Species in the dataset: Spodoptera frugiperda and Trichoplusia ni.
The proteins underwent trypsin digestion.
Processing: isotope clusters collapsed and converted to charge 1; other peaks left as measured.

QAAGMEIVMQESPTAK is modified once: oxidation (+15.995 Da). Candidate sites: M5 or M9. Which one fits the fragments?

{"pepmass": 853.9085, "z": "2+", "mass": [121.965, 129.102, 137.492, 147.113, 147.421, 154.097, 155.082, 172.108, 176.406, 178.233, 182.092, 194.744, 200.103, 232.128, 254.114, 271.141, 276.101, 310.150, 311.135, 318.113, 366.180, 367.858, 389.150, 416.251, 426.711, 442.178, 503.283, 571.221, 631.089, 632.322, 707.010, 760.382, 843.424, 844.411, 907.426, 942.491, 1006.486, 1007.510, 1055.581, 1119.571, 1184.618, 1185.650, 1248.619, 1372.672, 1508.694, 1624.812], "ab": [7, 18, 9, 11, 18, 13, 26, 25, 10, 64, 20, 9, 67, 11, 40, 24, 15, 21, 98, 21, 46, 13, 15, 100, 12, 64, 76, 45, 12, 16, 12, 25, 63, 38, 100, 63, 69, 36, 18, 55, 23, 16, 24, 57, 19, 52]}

ion(s): y8 at 907.426, y9 at 1006.486 and y10 at 1119.571 | fits: M9 | does not fit: M5. The site of modification is M9; the peptide is QAAGMEIVM[Oxidation]QESPTAK.

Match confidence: 99%
Labelled peaks:
y1: 147.113
y4: 416.251
y5: 503.283
y6: 632.322
y7: 760.382
y8: 907.426
y9: 1006.486
y10: 1119.571
y11: 1248.619
b2: 200.103
b3: 271.141
y1-H2O: 129.102
y8-CH4SO: 843.424
y9-CH4SO: 942.491
y10-CH4SO: 1055.581
y11-CH4SO: 1184.618
y13-CH4SO: 1372.672
b2-H2O: 182.092
b3-NH3: 254.114
b4-H2O: 310.150
b4-NH3: 311.135
b5-NH3: 442.178
b6-NH3: 571.221
a2: 172.108
int. M[Oxidation]Q: 276.101
int. GME: 318.113
int. AGME: 389.150